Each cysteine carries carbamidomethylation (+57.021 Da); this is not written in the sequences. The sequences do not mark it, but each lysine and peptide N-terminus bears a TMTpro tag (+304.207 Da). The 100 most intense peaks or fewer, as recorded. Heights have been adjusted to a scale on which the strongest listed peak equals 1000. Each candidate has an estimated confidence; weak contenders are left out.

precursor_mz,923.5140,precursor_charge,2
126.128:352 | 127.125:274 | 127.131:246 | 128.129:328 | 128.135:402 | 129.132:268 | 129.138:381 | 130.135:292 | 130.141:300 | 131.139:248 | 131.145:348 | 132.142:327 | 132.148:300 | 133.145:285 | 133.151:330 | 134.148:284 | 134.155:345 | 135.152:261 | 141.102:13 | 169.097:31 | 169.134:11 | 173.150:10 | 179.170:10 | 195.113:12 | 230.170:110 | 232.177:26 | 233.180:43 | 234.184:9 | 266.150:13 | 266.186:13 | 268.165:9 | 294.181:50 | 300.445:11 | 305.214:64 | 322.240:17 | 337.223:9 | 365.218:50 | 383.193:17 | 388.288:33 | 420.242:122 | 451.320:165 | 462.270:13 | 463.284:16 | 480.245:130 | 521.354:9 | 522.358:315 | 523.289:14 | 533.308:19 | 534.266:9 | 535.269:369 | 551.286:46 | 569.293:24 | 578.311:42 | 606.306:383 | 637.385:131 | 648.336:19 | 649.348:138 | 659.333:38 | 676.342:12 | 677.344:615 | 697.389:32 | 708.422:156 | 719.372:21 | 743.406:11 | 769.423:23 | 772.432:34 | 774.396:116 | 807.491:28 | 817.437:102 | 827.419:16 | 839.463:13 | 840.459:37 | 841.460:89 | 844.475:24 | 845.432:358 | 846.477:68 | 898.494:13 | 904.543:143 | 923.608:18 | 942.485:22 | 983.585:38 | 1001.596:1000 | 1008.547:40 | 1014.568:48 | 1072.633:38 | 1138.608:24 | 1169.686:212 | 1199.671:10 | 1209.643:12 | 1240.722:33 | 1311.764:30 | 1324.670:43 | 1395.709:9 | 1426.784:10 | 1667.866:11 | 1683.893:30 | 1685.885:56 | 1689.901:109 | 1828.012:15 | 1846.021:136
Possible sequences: {"DDAAPAPPVADAK": 0.99}
PTMs: only the fixed ones
Chemical formula: C69[13C]14H134N16[15N]4O26
Explained intensity: 91%
Backbone bonds with an ion: 12 of 12
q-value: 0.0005
Observed mass: 1845.013 Da
Annotated peaks: 1001.596: y7 | 677.344: b4 | 128.135: reporter | 606.306: b3 | 129.138: reporter | 535.269: b2 | 845.432: b6 | 126.128: reporter | 131.145: reporter | 134.155: reporter | 133.151: reporter | 128.129: reporter | 132.142: reporter | 522.358: y2 | 132.148: reporter | 130.141: reporter | 130.135: reporter | 133.145: reporter | 134.148: reporter | 127.125: reporter | 129.132: reporter | 135.152: reporter | 131.139: reporter | 127.131: reporter | 1169.686: y9 | 451.320: y1 | 708.422: y4 | 904.543: y6 | 649.348: a4 | 1846.021: p | 637.385: y3 | 480.245: internal PPVAD | 420.242: b1 | 774.396: b5 | 817.437: a6 | 305.214: cleaved tag | 365.218: internal APPV | 294.181: internal PPV | 551.286: internal PPVADA | 1324.670: b11 | 578.311: a3 | 983.585: y7-18 | 1072.633: y8 | 659.333: b4-18 | 1240.722: y10 | 169.097: internal AP | 1311.764: y11 | 807.491: y5 | 1138.608: b9 | 942.485: b7 | 533.308: internal PAPPVA | 383.193: internal PVAD | 827.419: b6-18 | 462.270: internal PAPPV | 141.102: internal AP-28 | 266.150: internal PAP | 1209.643: b10 | 195.113: internal PP | 1426.784: y12 | 268.165: internal PVA | 1395.709: b12

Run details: The sample analysed here came from Homo sapiens. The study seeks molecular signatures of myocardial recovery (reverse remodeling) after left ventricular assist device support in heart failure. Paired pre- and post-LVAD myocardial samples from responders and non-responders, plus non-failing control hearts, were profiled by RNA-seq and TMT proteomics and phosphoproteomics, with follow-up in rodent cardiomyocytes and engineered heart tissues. The protease here was trypsin. Mass spectrometer used: Q Exactive HF-X. Processing: isotope clusters collapsed and converted to charge 1; other peaks left as measured.